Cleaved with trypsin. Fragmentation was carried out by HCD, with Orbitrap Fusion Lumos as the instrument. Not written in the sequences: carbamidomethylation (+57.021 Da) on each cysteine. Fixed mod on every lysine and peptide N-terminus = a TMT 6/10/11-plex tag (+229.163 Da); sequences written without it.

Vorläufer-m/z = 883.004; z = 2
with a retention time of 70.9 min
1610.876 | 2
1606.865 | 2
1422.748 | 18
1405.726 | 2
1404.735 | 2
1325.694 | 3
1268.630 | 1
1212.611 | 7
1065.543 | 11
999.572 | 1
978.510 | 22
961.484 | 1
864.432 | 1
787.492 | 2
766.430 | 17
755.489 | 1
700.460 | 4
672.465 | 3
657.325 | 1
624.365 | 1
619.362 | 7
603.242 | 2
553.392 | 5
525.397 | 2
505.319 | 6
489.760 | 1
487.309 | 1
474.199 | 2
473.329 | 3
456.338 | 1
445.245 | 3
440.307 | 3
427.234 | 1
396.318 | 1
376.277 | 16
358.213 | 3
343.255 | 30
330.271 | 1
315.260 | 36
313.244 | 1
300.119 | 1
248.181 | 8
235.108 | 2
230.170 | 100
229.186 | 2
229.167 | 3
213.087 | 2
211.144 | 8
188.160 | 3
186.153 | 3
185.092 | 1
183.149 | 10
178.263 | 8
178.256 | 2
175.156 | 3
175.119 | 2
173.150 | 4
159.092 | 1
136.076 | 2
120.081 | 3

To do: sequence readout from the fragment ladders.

Given a precursor m/z of 883.004 and a charge of 2+, the neutral mass equals 1763.993 Da.

y ladder, read from the C-terminal end, beginning with water plus a proton (19.018):
y1 376.277: +357.259 = K(+229.16)
y2 505.319: +129.042 = E
y3 619.362: +114.043 = N
y4 766.430: +147.068 = F
y6 978.510: +212.080 = possibly D + P (order not shown)
y7 1065.543: +87.033 = S
y8 1212.611: +147.068 = F
y9 1325.694: +113.083 = L/I
y10 1422.748: +97.054 = P
Interval from the last y ion to the full peptide (MH+): 342.25 = L/I with the terminal +229.16

b series, N-terminal end first, starting from the mass of a proton (1.007):
b1 343.255: +342.248 = L/I with the terminal +229.16
b2 440.307: +97.052 = P
b3 553.392: +113.085 = L/I
b4 700.460: +147.068 = F
b5 787.492: +87.032 = S
b7 999.572: +212.080 = possibly D + P (order not shown)

Result: LPLFS(212.080 Da)FNEK, incomplete where a mass is shown. Mass does not tell L from I, so L stands for either.

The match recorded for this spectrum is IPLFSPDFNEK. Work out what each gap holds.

The gap of 212.080 is PD, calculated 212.080.
Whole peptide: calculated 1763.986 Da, measured 1763.993.

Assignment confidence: high
Fragment ions:
- 120.081: immonium F
- 183.149: internal-PL-28
- 185.092: internal-SP
- 211.144: internal-PL
- 213.087: internal-PD
- 230.170: cleaved tag
- 235.108: internal-FS
- 300.119: internal-SPD
- 315.260: a(1)
- 343.255: b(1)
- 358.213: internal-PLF
- 376.277: y(1)
- 440.307: b(2)
- 445.245: internal-PLFS
- 474.199: internal-PDFN
- 487.309: y(2)-18
- 489.760: y(6)^2
- 505.319: y(2)
- 525.397: a(3)
- 553.392: b(3)
- 603.242: internal-PDFNE
- 619.362: y(3)
- 657.325: internal-PLFSPD
- 672.465: a(4)
- 700.460: b(4)
- 766.430: y(4)
- 787.492: b(5)
- 864.432: y(5)-17
- 961.484: y(6)-17
- 978.510: y(6)
- 999.572: b(7)
- 1065.543: y(7)
- 1212.611: y(8)
- 1325.694: y(9)
- 1404.735: y(10)-18
- 1405.726: y(10)-17
- 1422.748: y(10)